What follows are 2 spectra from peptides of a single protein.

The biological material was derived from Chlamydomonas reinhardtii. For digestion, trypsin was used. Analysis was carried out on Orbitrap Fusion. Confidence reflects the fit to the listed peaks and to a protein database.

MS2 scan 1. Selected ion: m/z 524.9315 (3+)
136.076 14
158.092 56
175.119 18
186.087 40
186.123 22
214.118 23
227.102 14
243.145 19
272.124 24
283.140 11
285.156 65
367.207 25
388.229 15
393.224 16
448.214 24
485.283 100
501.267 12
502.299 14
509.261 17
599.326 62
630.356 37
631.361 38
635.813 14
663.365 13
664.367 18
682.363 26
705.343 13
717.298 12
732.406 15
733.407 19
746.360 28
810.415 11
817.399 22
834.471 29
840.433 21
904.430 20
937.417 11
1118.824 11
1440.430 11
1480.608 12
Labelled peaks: 175.119: y1 +R; 388.229: y4 +GGV; 485.283: y5 +P; 243.145: y5++; 599.326: y6 +N; 746.360: y7 +M(+15.99); 817.399: y8 +A; 904.430: y9 +S; 509.261: y10++ +L; 186.087: b2 +NA; 285.156: b3 +V; 682.363: y7-CH4SO; 840.433: y9-CH4SO; 635.813: y13-H2O++; 158.092: a2; 214.118: internal GGV; 272.124: internal VGD
Proposed sequence: NAVVGDLSAM(+15.99)NPGGVR, probability 99%

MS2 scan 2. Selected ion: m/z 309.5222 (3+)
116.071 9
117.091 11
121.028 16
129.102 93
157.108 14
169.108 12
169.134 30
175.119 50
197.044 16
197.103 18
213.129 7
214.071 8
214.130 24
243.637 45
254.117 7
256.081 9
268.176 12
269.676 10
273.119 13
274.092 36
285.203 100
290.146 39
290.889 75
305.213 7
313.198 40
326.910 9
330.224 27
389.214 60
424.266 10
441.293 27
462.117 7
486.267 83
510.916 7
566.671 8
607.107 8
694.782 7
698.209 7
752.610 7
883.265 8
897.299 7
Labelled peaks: 175.119: y1 +R; 290.146: y2 +D; 389.214: y3 +V; 486.267: y4 +P; 243.637: y4++; 214.130: b2 +RG; 313.198: b3 +V; 441.293: b4 +K; 269.676: b5++ +P; 157.108: y1-H2O; 273.119: y2-NH3; 197.103: b2-NH3; 424.266: b4-NH3; 285.203: a3
Proposed sequence: RGVKPVDR, probability 99%

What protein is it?
Serine hydroxymethyltransferase (CHLRE_06g293950v5, A0A2K3DQH9).

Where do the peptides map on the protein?
RGVKPVDR (273-280), NAVVGDLSAMNPGGVR (392-407).

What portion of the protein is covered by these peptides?
Of the 488 residues in the protein, the peptides cover 24, or 5%.